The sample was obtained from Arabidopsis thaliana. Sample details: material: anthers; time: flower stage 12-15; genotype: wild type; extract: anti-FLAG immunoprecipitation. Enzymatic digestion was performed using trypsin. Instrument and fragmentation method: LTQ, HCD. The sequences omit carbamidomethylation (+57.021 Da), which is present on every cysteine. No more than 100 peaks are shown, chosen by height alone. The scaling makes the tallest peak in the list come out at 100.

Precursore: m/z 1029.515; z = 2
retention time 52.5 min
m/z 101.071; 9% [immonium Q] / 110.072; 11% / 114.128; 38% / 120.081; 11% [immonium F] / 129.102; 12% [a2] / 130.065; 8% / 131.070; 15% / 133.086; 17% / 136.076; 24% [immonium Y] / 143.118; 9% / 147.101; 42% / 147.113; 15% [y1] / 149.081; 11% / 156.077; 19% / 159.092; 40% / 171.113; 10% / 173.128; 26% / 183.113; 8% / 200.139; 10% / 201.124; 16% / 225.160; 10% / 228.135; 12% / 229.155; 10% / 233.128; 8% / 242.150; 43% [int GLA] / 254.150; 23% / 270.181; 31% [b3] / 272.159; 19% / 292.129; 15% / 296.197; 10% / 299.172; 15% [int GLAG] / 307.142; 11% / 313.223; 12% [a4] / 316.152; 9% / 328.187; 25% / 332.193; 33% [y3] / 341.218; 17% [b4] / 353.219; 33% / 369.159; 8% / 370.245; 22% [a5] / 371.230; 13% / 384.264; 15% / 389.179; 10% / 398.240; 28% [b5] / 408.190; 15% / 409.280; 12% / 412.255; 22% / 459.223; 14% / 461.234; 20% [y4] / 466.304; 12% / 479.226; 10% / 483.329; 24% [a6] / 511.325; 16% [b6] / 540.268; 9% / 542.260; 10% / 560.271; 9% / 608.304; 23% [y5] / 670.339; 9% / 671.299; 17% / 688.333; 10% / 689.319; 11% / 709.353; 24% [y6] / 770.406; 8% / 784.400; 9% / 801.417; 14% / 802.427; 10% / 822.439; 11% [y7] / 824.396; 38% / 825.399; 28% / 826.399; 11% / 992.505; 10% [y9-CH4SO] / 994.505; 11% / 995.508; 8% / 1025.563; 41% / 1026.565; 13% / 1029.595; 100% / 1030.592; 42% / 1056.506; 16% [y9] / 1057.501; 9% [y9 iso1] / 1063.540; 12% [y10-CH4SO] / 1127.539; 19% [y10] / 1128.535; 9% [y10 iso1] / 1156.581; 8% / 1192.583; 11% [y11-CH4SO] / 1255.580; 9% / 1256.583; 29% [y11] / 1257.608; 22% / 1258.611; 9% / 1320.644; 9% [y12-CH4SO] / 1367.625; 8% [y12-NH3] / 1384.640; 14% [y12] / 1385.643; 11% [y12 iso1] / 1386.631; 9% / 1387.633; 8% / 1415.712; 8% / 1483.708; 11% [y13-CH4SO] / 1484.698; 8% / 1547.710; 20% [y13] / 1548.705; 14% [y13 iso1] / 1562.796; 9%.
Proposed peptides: {"VGLAGLYQEASM[+15.9949]LTFEGQK": 0.99}
Calculated mass: 2057.0139 Da; Intensity explained: 35%; Bonds covered: 14 of 18